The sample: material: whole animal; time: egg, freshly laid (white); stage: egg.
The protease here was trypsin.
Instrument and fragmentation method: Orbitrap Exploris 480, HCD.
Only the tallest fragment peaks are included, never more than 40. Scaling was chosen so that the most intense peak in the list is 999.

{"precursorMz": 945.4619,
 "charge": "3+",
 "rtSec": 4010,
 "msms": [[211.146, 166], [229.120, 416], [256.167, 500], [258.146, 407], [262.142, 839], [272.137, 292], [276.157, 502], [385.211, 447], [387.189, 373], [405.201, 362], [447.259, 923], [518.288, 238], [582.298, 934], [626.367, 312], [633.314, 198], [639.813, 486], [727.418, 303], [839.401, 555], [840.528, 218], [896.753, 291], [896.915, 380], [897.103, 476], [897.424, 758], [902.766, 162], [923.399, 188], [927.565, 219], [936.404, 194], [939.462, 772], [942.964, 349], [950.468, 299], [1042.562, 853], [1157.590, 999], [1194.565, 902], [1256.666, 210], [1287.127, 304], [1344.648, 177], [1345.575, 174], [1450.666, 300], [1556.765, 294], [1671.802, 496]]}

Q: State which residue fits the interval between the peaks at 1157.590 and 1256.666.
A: Gap: 99.076 | Match: valine (V) | Residue mass: 99.068

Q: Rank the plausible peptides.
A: RDGLALTLSN[Deamidated]DVQGDDGRPAYGDGKDK, 99%

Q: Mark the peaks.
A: y2 262.142, y4 447.259, y9 950.468, y11²⁺ 582.298, y12²⁺ 639.813, y14 1450.666, y16²⁺ 839.401, y17²⁺ 896.915, b2 272.137, b6 626.367, b7 727.418, b10 1042.562, b11 1157.590, b12 1256.666, b15 1556.765, b16 1671.802, b18²⁺ 942.964, b23²⁺ 1194.565, b25²⁺ 1287.127, b26²⁺ 1344.648, precursor-H2O³⁺ 939.462, y17²⁺ iso1 897.424

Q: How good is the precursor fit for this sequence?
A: The theoretical m/z is 945.4566, which gives an error of +5.7 ppm.

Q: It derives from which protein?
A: Low molecular mass lipoprotein 3 (LP3, Q00802), residues 113 to 139; the same sequence is also encoded elsewhere (other genes: 2).

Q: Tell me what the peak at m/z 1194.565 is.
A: It is b23²⁺ at m/z 1194.565: the first 23 residues (RDGLALTLSNDVQGDDGRPAYGD), charge 2+.

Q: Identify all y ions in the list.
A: y2, y4, y9, y11, y12, y14, y16 and y17.